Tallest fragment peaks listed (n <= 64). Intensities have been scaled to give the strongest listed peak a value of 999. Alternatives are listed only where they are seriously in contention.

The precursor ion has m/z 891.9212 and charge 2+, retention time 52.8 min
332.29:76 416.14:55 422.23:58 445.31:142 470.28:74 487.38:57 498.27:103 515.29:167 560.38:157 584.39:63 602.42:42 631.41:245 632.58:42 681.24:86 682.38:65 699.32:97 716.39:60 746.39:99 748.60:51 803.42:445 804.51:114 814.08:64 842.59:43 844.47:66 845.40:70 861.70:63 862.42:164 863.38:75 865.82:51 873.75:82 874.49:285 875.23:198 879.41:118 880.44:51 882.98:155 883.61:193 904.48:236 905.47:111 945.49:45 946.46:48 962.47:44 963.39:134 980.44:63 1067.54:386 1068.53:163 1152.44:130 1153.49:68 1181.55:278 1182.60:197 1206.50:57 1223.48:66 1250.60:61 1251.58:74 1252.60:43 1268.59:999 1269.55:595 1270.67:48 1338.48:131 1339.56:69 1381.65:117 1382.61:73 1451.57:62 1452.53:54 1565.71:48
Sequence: VGMNISNYTGDADLNAK - 0.99
Modifications: none
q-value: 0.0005
Precursor neutral mass: 1781.828 Da
Order not shown by the fragments: A16-K17
Annotation: 332.29 is y3, 445.31 is y4, 487.38 is a5, 498.27 is b5-NH3, 515.29 is b5, 560.38 is y5, 584.39 is b6-H2O, 602.42 is b6, 631.41 is y6, 632.58 is y6 iso1, 699.32 is b7-NH3, 716.39 is b7, 746.39 is y7, 748.60 is y14²⁺, 803.42 is y8, 804.51 is y8 iso1, 814.08 is y15²⁺, 842.59 is y16²⁺, 862.42 is b8-NH3, 863.38 is b8-NH3 iso1, 879.41 is b8, 880.44 is b8 iso1, 882.98 is precursor-H2O²⁺, 904.48 is y9, 905.47 is y9 iso1, 962.47 is b9-H2O, 963.39 is b9-NH3, 980.44 is b9, 1067.54 is y10, 1068.53 is y10 iso1, 1152.44 is b11, 1153.49 is b11 iso1, 1181.55 is y11, 1182.60 is y11 iso1, 1206.50 is b12-NH3, 1223.48 is b12, 1250.60 is y12-H2O, 1251.58 is y12-NH3, 1252.60 is y12-NH3 iso1, 1268.59 is y12, 1269.55 is y12 iso1, 1338.48 is b13, 1339.56 is b13 iso1, 1381.65 is y13, 1382.61 is y13 iso1, 1451.57 is b14, 1452.53 is b14 iso1, 1565.71 is b15

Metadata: Source organism: Bacteroides thetaiotaomicron. Conditions of this sample: strain: 3731. Digestion protease: trypsin. For these measurements the instrument was LTQ Orbitrap Classic and fragmentation was done by CID. MS2 resolution: low (0.5 m/z tolerance).